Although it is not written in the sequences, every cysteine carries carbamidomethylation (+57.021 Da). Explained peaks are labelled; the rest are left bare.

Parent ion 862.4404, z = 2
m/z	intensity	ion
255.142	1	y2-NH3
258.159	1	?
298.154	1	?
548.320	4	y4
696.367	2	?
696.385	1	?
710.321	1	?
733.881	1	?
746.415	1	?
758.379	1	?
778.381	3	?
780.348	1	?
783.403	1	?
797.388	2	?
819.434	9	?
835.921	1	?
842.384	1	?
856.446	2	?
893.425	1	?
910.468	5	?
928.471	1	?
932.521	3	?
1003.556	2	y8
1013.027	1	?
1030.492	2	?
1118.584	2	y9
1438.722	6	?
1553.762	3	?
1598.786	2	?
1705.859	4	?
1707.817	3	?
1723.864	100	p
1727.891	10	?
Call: KTNFDDLINDYIPR
Conf.: about even, 60%
Measured neutral mass: 1722.866 Da

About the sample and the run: The origin of the sample is Flavobacterium johnsoniae. Sample details: medium: CYE medium. The proteins were cleaved with trypsin. Spectra from timsTOF Pro.